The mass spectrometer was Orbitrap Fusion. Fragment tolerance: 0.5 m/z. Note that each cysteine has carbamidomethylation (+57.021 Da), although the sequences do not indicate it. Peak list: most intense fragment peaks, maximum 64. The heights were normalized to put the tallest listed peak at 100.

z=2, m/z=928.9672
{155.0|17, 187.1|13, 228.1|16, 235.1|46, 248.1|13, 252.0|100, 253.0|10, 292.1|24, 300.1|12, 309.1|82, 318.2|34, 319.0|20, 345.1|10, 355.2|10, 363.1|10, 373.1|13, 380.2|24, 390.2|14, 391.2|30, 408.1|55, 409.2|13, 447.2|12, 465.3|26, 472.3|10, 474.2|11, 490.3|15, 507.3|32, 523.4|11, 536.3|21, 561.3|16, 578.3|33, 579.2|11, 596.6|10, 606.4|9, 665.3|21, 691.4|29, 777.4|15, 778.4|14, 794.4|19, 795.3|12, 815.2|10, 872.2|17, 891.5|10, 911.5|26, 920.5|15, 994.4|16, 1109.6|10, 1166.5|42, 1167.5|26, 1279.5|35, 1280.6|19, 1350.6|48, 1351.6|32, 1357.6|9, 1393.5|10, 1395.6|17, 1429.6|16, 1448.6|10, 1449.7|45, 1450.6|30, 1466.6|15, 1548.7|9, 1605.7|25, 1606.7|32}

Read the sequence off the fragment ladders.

In neutral form, the 2+ precursor at m/z 928.9672 has a mass of 1855.920 Da.

y-ion ladder, read starting at the C-terminus, from H2O plus a proton (19.018):
y 155.0: +136.0 = a gap, left open
y 318.2: +163.2 = Y
y 465.3: +147.1 = F
y 536.3: +71.0 = A
y 665.3: +129.0 = E
y 794.4: +129.1 = E
y 994.4: +200.0 = a gap that fits A + E, or L/I + S, or T + V (order open)
y 1109.6: +115.2 = D
y 1166.5: +56.9 = G
y 1279.5: +113.0 = L/I
y 1350.6: +71.1 = A
y 1449.7: +99.1 = V
y 1548.7: +99.0 = V
y 1605.7: +57.0 = G
Taking the last y ion from MH+ leaves 251.2 = a gap that fits H + N (order open)

Take a proton (1.007) as the start and read the b series from the N-terminus:
b2 252.0: +251.0 = a gap that fits H + N (order open)
b3 309.1: +57.1 = G
b4 408.1: +99.0 = V
b5 507.3: +99.2 = V
b6 578.3: +71.0 = A
b7 691.4: +113.1 = L/I

Together the steps give (251.0 Da)GVVALGD(200.0 Da)EEAFY(136.0 Da), with each open stretch written as its mass. L stands for leucine or isoleucine, which have the same mass.

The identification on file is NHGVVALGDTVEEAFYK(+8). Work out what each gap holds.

Gap 251.0 -> NH (251.102)
Gap 200.0 -> TV (200.116)
Gap 136.0 -> K(+8) (136.109)
The whole peptide comes to 1855.920 Da, against 1855.920 measured.

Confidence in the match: near certain, 99%
Labelled peaks: y1 at 155.0, b2-NH3 at 235.1, b2 at 252.0, b3-NH3 at 292.1, y2-H2O at 300.1, b3 at 309.1, y2 at 318.2, a4 at 380.2, b4-H2O at 390.2, b4-NH3 at 391.2, b4 at 408.1, b4 13C at 409.2, y3-H2O at 447.2, y3 at 465.3, b5-NH3 at 490.3, b5 at 507.3, y4 at 536.3, b6-NH3 at 561.3, b6 at 578.3, b6 13C at 579.2, y5 at 665.3, b7 at 691.4, y6-NH3 at 777.4, y6 at 794.4, y6 13C at 795.3, y8 at 994.4, y9 at 1109.6, y10 at 1166.5, y10 13C at 1167.5, y11 at 1279.5, y11 13C at 1280.6, y12 at 1350.6, y12 13C at 1351.6, y13 at 1449.7, y13 13C at 1450.6, y14 at 1548.7, y15 at 1605.7